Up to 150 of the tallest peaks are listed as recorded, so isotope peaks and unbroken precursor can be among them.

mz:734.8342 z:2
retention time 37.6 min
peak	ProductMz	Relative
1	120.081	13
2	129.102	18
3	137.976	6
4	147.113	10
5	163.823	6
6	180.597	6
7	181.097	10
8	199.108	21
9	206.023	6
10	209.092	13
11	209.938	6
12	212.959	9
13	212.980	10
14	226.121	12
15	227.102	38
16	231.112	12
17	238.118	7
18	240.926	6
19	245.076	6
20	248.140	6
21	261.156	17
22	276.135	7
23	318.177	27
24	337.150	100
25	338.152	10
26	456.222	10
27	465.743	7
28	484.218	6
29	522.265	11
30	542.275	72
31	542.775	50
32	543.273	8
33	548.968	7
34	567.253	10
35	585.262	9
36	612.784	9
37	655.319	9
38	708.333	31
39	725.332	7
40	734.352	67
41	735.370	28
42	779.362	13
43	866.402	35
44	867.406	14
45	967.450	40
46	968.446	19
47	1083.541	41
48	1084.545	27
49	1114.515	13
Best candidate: EPQFTSAGENFNK
Conf.: near certain, 99%
Error: -6.2 ppm; Backbone bonds with an ion: 9 of 12; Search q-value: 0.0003; Protein: Cytosol aminopeptidase (LAP3, P00727); Organism: Bos taurus; Precursor neutral mass: 1467.654 Da; Peptide ends: one end was not made by the enzyme
Labelled peaks: 337.150 [b3-H2O], 967.450 [y9], 227.102 [b2], 866.402 [y8], 708.333 [y6], 199.108 [a2], 968.446 [y9 M+1], 129.102 [y1-H2O], 261.156 [y2], 867.406 [y8 M+1], 209.092 [b2-H2O], 1114.515 [y10], 779.362 [y7], 120.081 [imm F], 226.121 [internal PQ], 522.265 [y4], 338.152 [b3-H2O M+1], 147.113 [y1], 585.262 [b5-H2O], 612.784 [y11-H2O^2+], 276.135 [internal QF], 248.140 [internal QF-CO], 484.218 [y9^2+]

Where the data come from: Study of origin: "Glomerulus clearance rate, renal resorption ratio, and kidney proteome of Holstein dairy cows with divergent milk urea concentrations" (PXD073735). The sample material stems from Bos taurus. Sample details: strain: German Holstein; material: kidney cortex and medulla; medium: total mixed ration, 15% crude protein. Digest: trypsin. MS used: Q Exactive HF.